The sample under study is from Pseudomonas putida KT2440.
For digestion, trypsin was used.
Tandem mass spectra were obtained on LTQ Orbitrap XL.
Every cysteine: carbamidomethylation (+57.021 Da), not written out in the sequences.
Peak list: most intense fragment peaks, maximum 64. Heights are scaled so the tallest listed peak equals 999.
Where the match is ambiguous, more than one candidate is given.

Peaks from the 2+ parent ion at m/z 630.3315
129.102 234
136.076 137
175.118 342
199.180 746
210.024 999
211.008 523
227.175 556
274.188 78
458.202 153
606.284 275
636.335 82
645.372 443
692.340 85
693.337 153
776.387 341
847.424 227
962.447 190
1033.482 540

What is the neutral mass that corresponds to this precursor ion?
1258.648 Da. Working: subtract the proton mass 1.00728 from the m/z, then multiply by 2.

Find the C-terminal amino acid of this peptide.
R (arginine).

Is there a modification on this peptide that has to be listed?
No, there is none to report.

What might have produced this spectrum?
LLADAGISESQR (confident, 99%)

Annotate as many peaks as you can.
175.118,y1
199.180,a2
227.175,b2
606.284,y5
776.387,y7
847.424,y8
962.447,y9
1033.482,y10

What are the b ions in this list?
b2.

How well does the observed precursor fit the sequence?
Calculated m/z 630.3331 implies an error of -2.6 ppm.

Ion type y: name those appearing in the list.
y1, y5, y7, y8, y9 and y10.

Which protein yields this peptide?
YjiS-like domain-containing protein (PP_0153, Q88RH6), residues 50 to 61.